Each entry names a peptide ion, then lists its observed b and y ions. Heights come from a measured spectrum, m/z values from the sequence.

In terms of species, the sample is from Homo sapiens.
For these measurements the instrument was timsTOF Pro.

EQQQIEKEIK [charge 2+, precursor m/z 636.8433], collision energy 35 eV
389.239	999	y3
514.226	540	b4
627.310	662	b5
646.377	612	y5
756.352	510	b6
759.461	918	y6
887.520	703	y7
1013.490	816	b8
1015.578	316	y8
1126.574	459	b9

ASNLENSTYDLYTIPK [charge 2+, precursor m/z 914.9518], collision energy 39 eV
244.166	773	y2
273.119	704	b3
357.250	999	y3
386.203	547	b4
458.297	582	y4
515.246	608	b5
621.361	434	y5
629.289	608	b6
716.321	599	b7
817.369	365	b8
849.472	704	y7
980.432	764	b9
1012.535	591	y8
1113.583	504	y9
1200.615	469	y10
1314.658	573	y11
1371.606	217	b12
1556.784	686	y13

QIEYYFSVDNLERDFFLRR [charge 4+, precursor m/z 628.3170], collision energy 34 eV
369.724	449	y5²⁺
371.193	550	b3
444.304	278	y3
534.256	487	b4
683.373	322	y10²⁺
790.421	613	y12²⁺
833.937	999	y13²⁺
907.471	145	y14²⁺
989.003	303	y15²⁺

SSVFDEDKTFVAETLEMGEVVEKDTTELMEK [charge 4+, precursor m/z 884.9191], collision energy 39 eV
421.208	392	b4
778.859	518	b14²⁺
780.305	392	b7
869.916	148	y15²⁺
908.400	548	b8
934.437	999	y16²⁺
965.443	570	b17²⁺
990.979	710	y17²⁺
1041.503	696	y18²⁺
1141.543	340	y20²⁺
1156.516	466	b10
1379.182	614	y24²⁺

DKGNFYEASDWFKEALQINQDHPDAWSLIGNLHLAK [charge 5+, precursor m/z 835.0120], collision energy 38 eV
301.151	389	b3
376.724	299	y7²⁺
415.194	463	b4
433.266	749	y8²⁺
468.293	279	y4
533.324	442	y10²⁺
562.262	192	b5
581.377	282	y5
657.275	328	b11²⁺
695.420	282	y6
725.325	209	b6
752.441	999	y7
767.922	467	y14²⁺
854.368	356	b7
859.378	352	b14²⁺
865.525	160	y8
894.897	266	b15²⁺
925.405	500	b8
951.439	250	b16²⁺
978.609	594	y9
1012.437	94	b9
1015.016	410	y18²⁺
1015.468	131	b17²⁺
1065.641	233	y10
1071.558	369	y19²⁺
1072.010	434	b18²⁺
1127.464	205	b10
1553.702	233	b26²⁺

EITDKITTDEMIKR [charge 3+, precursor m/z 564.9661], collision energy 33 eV
416.298	707	y3
446.731	999	y7²⁺
497.255	804	y8²⁺
547.338	755	y4
675.358	585	y11²⁺
676.381	682	y5
791.408	512	y6
993.503	877	y8
1106.587	471	y9

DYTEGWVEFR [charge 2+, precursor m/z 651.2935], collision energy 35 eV
279.098	345	b2
451.230	710	y3
550.298	952	y4
566.209	598	b5
736.378	794	y5
793.399	999	y6
851.357	654	b7
922.442	681	y7
1023.489	420	y8

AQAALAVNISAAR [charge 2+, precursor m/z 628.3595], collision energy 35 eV
200.103	696	b2
271.140	999	b3
455.261	466	b5
517.309	392	y5
631.352	444	y6
730.421	807	y7
801.458	207	y8
914.542	659	y9
985.579	488	y10
1056.616	681	y11

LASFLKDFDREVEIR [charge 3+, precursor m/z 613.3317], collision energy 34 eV
288.203	748	y2
532.280	639	y8²⁺
589.794	856	y9²⁺
645.357	503	y5
653.841	686	y10²⁺
710.383	999	y11²⁺
775.435	184	b7
783.917	557	y12²⁺
827.433	340	y13²⁺
862.952	442	y14²⁺
1037.530	251	b9

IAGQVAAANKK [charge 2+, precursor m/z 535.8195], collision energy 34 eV
389.251	161	y3
460.288	709	y4
469.277	628	b5
531.325	370	y5
540.314	701	b6
602.362	524	y6
701.430	999	y7
886.510	919	y9
957.548	516	y10

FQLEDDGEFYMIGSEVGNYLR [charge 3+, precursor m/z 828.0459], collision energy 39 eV
288.203	834	y2
389.218	618	b3
451.266	669	y3
518.261	721	b4
622.331	824	y5
633.288	299	b5
721.399	988	y6
748.315	937	b6
805.336	463	b7
850.442	484	y7
934.379	401	b8
937.474	556	y8
994.495	999	y9
1081.447	535	b9
1107.579	546	y10
1238.620	494	y11
1244.511	865	b10
1375.551	659	b11
1401.683	772	y12
1548.752	288	y13

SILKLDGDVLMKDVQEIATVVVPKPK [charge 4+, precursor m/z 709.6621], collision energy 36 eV
244.166	999	y2
383.763	74	y7²⁺
434.287	991	y8²⁺
469.313	826	y4
527.811	644	b10²⁺
568.382	528	y5
667.450	933	y6
670.413	380	b6
714.892	487	b13²⁺
727.435	405	b7
766.519	627	y7
842.462	520	b8
867.566	611	y8
892.977	413	b16²⁺
938.603	289	y9
941.530	586	b9
949.519	867	b17²⁺
1051.687	396	y10
1054.614	710	b10
1185.655	223	b11
1527.845	173	b14